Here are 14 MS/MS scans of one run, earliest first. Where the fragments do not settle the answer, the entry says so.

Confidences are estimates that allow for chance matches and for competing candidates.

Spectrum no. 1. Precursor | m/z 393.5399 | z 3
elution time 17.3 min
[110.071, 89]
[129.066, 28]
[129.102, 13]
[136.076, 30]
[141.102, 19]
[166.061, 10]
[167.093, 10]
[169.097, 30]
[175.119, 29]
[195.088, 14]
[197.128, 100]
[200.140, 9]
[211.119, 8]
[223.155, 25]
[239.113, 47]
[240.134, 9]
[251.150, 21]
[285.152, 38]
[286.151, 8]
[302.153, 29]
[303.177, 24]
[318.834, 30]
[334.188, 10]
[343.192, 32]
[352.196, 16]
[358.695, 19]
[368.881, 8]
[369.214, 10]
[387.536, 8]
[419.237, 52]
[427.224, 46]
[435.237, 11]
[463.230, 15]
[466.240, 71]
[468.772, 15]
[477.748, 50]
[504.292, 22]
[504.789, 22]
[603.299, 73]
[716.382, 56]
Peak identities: 175.12: y1, 303.18: y2, 466.24: y3, 603.30: y4, 302.15: y4^2, 716.38: y5, 358.70: y5^2, 427.22: y6^2, 285.15: y6^3, 477.75: y7^2, 318.83: y7^3, 463.23: b4, 286.15: y2-NH3, 197.13: a2, 435.24: a4, 387.54: precursor-H2O^3, 211.12: int. TH-CO, 223.16: int. HI-CO, 239.11: int. TH, 251.15: int. HI, 334.19: int. ITH-H2O, 352.20: int. ITH, 110.07: immonium H, 136.08: immonium Y
Assignment: [Glu->pyro-Glu]-EITHIHYQR (more likely than not)

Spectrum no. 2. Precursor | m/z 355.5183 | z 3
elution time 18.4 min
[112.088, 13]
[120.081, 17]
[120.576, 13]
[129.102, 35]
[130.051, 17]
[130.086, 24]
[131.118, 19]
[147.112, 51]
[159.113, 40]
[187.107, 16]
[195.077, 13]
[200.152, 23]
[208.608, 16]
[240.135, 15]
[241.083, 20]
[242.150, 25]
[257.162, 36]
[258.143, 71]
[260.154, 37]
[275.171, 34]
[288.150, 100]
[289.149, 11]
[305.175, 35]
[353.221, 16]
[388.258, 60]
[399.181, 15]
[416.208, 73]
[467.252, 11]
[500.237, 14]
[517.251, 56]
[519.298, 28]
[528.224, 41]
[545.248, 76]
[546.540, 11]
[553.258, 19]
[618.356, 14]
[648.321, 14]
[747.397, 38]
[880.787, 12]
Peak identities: 147.11: y1, 275.17: y2, 388.26: y3, 519.30: y4, 260.15: y4^2, 288.15: b2, 416.21: b3, 208.61: b3^2, 545.25: b4, 129.10: y1-H2O, 130.09: y1-NH3, 257.16: y2-H2O, 258.14: y2-NH3, 399.18: b3-NH3, 528.22: b4-NH3, 242.15: int. LQ, 112.09: immonium R-NH3
Assignment: RMQEMLQK with an M+1 precursor (almost certain)
Modified residues: none | Matched intensity: 62% | Residues whose order the peaks leave open: R1-M2

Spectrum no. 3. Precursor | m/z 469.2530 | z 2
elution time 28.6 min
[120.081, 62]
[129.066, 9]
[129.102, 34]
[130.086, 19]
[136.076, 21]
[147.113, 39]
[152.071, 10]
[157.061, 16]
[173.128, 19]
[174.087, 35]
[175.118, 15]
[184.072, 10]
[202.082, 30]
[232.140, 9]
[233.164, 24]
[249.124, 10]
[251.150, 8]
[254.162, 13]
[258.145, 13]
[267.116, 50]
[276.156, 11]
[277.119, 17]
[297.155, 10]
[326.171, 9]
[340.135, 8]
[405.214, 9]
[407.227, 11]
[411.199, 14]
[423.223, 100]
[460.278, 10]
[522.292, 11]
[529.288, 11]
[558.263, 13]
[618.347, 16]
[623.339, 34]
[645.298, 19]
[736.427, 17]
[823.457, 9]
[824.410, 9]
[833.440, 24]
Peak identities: 147.11: y1, 423.22: y3, 522.29: y4, 623.34: y5, 736.43: y6, 823.46: y7, 202.08: b2, 129.10: y1-H2O, 130.09: y1-NH3, 405.21: y3-H2O, 184.07: b2-H2O, 297.16: b3-H2O, 174.09: a2, 249.12: int. P[Oxidation]Y-CO, 277.12: int. P[Oxidation]Y, 136.08: immonium Y
Assignment: NSITVP[Oxidation]YK (about even)

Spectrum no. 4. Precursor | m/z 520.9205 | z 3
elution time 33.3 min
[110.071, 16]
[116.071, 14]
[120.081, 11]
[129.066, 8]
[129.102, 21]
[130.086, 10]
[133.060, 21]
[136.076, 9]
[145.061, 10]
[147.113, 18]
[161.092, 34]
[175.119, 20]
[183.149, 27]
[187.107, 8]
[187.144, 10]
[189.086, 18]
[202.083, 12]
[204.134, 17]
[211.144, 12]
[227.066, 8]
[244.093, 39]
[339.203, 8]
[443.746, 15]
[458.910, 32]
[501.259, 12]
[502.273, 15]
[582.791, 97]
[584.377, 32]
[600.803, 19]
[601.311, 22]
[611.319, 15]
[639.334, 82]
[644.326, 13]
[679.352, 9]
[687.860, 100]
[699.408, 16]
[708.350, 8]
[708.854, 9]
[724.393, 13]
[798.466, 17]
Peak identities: 175.12: y1, 600.80: y11^2, 644.33: y12^2, 708.35: y14^2, 145.06: b2, 202.08: b3, 708.85: y14^2 13C
Assignment: SGGASPWWAAGGRGSR with an M+1 precursor (highly likely)
Modified residues: none | Matched intensity: 10% | Residues whose order the peaks leave open: S1-G2, P6-S15

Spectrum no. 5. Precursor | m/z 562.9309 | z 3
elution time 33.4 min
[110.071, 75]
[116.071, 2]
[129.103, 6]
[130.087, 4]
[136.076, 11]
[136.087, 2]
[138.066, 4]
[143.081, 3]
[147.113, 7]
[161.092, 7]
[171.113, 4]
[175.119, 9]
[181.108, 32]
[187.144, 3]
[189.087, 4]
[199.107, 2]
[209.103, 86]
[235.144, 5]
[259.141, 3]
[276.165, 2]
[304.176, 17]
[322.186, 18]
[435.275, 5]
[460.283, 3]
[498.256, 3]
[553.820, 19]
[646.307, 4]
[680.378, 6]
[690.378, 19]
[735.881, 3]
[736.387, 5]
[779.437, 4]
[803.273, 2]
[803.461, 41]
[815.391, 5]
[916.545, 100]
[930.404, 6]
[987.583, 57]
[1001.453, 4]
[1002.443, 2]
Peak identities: 147.11: y1, 815.39: y7, 930.40: y8, 1001.45: y9, 189.09: b2, 129.10: y1-H2O, 130.09: y1-NH3, 161.09: a2
Assignment: TSPTEGLADNT[Dehydrated]NDLEK (less likely); else TSPTEGLADNTND[Dehydrated]LEK (less likely); else TSPTEGLADNTNDLE[Dehydrated]K (less likely)
The doubt is over which residue is modified.

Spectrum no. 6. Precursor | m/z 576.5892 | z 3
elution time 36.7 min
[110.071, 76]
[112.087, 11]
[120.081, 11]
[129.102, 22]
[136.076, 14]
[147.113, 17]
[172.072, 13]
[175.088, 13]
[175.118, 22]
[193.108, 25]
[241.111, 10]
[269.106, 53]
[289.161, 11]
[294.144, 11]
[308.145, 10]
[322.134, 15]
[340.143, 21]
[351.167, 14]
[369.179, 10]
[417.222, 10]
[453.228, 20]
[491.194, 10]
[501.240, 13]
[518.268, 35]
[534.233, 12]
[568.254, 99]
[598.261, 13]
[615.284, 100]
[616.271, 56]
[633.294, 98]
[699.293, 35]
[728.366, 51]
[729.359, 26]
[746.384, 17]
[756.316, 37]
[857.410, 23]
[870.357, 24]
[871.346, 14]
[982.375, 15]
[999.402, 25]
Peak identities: 175.12: y1, 289.16: y2, 417.22: y3, 518.27: y4, 633.29: y5, 746.38: y6, 269.11: b2, 340.14: b3, 453.23: b4, 568.25: b5, 699.29: b6, 756.32: b7, 982.38: b9, 501.24: y4-NH3, 615.28: y5-H2O, 616.27: y5-NH3, 308.15: y5-H2O^2, 728.37: y6-H2O, 729.36: y6-NH3, 857.41: y7-H2O, 322.13: b3-H2O, 241.11: a2, 110.07: immonium H, 112.09: immonium R-NH3
Assignment: HMALDMGN[Ammonia-loss]EIDTQNR (about even)

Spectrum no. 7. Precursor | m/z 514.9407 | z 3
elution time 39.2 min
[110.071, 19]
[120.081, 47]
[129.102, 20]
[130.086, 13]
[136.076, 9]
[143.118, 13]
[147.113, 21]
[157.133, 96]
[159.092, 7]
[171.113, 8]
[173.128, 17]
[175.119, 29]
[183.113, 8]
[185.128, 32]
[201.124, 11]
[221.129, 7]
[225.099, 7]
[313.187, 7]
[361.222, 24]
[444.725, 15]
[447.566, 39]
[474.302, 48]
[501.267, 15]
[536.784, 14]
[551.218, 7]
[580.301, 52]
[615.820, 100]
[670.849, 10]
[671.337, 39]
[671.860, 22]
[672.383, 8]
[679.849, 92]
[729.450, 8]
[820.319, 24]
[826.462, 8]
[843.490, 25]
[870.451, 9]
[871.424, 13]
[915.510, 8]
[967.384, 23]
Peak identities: 175.12: y1, 444.73: y7^2, 501.27: y8^2, 536.78: y9^2, 580.30: y10^2, 615.82: y11^2, 679.85: y12^2, 185.13: b2, 313.19: b3, 871.42: y7-NH3, 670.85: y12-H2O^2, 671.34: y12-NH3^2, 157.13: a2, 159.09: immonium W
Assignment: ALQASALN[Deamidated]AWRGQR (about even); else ALQASALNAWRGQ[Deamidated]R (about even)
The doubt is over which residue is modified.

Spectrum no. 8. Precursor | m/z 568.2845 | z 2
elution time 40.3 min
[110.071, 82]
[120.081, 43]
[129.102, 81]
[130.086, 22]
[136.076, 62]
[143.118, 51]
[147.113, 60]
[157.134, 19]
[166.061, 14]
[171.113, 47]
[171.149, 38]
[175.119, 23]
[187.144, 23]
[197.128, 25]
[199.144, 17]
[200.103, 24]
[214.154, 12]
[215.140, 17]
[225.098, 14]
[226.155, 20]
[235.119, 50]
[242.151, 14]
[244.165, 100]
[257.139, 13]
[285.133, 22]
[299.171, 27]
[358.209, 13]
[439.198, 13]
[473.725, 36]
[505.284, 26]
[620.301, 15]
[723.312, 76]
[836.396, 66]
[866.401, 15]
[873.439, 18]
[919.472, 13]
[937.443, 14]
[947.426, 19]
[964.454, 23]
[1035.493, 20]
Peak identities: 147.11: y1, 866.40: y8, 937.44: y9, 199.14: b2, 129.10: y1-H2O, 130.09: y1-NH3, 171.15: a2
Assignment: VVAACAM[Oxidation]PVMK (less likely); else VVAACAMPVM[Oxidation]K (less likely)
The doubt is over which residue is modified.

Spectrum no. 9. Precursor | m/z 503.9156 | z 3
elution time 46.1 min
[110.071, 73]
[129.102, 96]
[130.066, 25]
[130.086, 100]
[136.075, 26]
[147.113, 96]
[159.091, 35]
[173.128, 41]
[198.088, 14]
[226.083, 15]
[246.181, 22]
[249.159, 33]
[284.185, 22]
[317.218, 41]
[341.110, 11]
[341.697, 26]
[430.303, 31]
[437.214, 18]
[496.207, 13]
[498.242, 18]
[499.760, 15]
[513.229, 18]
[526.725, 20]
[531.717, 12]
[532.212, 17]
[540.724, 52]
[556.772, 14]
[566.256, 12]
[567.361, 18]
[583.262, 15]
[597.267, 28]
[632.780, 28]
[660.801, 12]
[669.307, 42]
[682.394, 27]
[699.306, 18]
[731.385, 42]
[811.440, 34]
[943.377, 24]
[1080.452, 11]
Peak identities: 147.11: y1, 246.18: y2, 317.22: y3, 430.30: y4, 567.36: y5, 284.19: y5^2, 682.39: y6, 341.70: y6^2, 811.44: y7, 556.77: y9^2, 437.21: y11^3, 513.23: b5, 699.31: b6, 943.38: b8, 1080.45: b9, 540.72: b9^2, 597.27: b10^2, 632.78: b11^2, 129.10: y1-H2O, 130.09: y1-NH3, 496.21: b5-NH3, 531.72: b9-H2O^2, 532.21: b9-NH3^2, 173.13: a2, 498.24: precursor-NH3^3, 198.09: int. T[Dehydrated]N, 110.07: immonium H, 159.09: immonium W
Assignment: SLT[Dehydrated]NDWEDHLAVK (about even); else S[Dehydrated]LTNDWEDHLAVK (less likely)
The doubt is over which residue is modified.

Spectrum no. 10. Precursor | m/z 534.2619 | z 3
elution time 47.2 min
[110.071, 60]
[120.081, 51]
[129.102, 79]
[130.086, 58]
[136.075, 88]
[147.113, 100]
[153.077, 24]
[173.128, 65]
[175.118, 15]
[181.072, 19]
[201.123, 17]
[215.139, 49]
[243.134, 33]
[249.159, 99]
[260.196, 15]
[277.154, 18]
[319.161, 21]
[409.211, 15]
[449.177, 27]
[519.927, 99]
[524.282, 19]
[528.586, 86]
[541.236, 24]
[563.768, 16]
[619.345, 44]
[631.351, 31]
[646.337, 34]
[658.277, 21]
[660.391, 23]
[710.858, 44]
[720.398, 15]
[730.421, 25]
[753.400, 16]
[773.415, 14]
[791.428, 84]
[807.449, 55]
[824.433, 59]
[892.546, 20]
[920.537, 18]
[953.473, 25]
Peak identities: 147.11: y1, 319.16: y3, 646.34: y12^2, 710.86: y13^2, 181.07: b1, 129.10: y1-H2O, 130.09: y1-NH3, 449.18: b7-NH3^2, 541.24: b9-NH3^2, 153.08: a1, 528.59: precursor-NH3^3, 110.07: immonium H, 120.08: immonium F
Assignment: [Carbamyl]-HEGFERDLAALGDK (about even)

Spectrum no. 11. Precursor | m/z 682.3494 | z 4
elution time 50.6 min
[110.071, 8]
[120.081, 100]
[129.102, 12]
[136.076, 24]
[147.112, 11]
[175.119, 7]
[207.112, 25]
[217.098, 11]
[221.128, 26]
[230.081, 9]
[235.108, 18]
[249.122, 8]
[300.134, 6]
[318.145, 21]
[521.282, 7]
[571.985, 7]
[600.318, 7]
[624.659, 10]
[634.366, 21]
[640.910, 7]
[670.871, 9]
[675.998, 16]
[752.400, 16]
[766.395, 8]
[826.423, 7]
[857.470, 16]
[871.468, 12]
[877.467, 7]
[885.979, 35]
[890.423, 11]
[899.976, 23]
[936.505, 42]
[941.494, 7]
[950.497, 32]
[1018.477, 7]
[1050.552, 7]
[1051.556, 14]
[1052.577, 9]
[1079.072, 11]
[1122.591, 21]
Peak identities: 147.11: y1, 634.37: y6, 670.87: y12^2, 752.40: y13^2, 857.47: y15^2, 571.99: y15^3, 885.98: y16^2, 936.51: y17^2, 624.66: y17^3, 1050.55: y19^2, 1079.07: y20^2, 1122.59: y21^2, 235.11: b2, 129.10: y1-H2O, 877.47: y16-NH3^2, 217.10: b2-H2O, 318.15: b3-H2O, 207.11: a2, 221.13: int. TF-CO, 249.12: int. TF, 110.07: immonium H, 120.08: immonium F, 136.08: immonium Y
Assignment: FSTFSGS[Formyl]ITGPLYTHRQPSVTISSK (less likely); else FSTFSGSIT[Formyl]GPLYTHRQPSVTISSK (less likely)
The doubt is over which residue is modified.

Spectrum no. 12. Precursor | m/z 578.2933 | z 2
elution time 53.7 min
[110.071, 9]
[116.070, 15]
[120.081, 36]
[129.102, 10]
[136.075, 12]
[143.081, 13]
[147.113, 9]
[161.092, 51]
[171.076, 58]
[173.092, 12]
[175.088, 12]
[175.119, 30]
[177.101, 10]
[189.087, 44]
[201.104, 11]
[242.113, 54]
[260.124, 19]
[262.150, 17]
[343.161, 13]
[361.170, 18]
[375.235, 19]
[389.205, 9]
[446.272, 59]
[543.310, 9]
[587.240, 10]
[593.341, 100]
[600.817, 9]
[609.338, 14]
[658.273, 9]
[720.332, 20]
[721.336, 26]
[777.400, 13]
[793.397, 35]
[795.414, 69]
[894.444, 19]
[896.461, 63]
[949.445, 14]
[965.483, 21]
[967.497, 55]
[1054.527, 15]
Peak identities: 175.12: y1, 262.15: y2, 375.24: y3, 446.27: y4, 593.34: y5, 795.41: y6, 896.46: y7, 967.50: y8, 1054.53: y9, 189.09: b2, 260.12: b3, 361.17: b4, 777.40: y6-H2O, 389.21: y6-H2O^2, 171.08: b2-H2O, 242.11: b3-H2O, 343.16: b4-H2O, 161.09: a2, 173.09: int. AT, 120.08: immonium F
Assignment: TSATW[Oxidation]FALSR (more likely than not)

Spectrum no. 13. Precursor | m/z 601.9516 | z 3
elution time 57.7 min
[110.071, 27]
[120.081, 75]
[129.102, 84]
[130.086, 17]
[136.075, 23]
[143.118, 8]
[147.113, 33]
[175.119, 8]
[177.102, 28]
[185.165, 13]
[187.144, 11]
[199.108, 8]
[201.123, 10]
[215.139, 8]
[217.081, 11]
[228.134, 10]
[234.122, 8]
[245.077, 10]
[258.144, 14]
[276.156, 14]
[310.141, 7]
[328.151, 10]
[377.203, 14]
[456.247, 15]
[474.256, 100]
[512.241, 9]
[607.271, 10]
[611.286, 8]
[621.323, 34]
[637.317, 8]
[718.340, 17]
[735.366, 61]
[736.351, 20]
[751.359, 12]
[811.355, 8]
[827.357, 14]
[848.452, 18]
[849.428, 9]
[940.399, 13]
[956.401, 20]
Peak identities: no assignments
Assignment: none found

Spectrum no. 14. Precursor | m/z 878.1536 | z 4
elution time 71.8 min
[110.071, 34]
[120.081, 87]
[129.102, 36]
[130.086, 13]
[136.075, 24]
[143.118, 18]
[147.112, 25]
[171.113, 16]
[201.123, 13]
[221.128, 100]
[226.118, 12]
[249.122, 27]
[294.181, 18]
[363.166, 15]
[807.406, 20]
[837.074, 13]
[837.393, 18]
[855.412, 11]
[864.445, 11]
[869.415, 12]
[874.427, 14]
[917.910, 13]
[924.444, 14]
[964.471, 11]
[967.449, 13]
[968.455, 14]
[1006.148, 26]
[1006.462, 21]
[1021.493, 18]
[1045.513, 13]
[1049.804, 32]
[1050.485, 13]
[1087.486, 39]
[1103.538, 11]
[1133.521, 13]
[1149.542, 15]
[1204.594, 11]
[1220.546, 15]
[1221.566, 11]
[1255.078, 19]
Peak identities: 147.11: y1, 294.18: y2, 221.13: y3^2, 855.41: y6, 1133.52: y8, 1220.55: y9, 1255.08: y20^2, 924.44: y22^3, 967.45: y23^3, 1087.49: y26^3, 249.12: b2, 363.17: b3, 129.10: y1-H2O, 130.09: y1-NH3, 143.12: int. GL-CO, 171.11: int. GL, 110.07: immonium H, 120.08: immonium F, 136.08: immonium Y
Assignment: TFNMDEYVGLPRDHPESYHSFMWNNFFK with an M+1 precursor (highly likely)
Modified residues: none | Matched intensity: 62% | Residues whose order the peaks leave open: T1-F2, M4-D5, Y7-V8, G9-H19, F21-M22, W23-N25

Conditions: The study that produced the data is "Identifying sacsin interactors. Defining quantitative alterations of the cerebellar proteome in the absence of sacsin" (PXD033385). Species in the dataset: Homo sapiens and Mus musculus. Proteolytic enzyme: trypsin. Frag. method: HCD.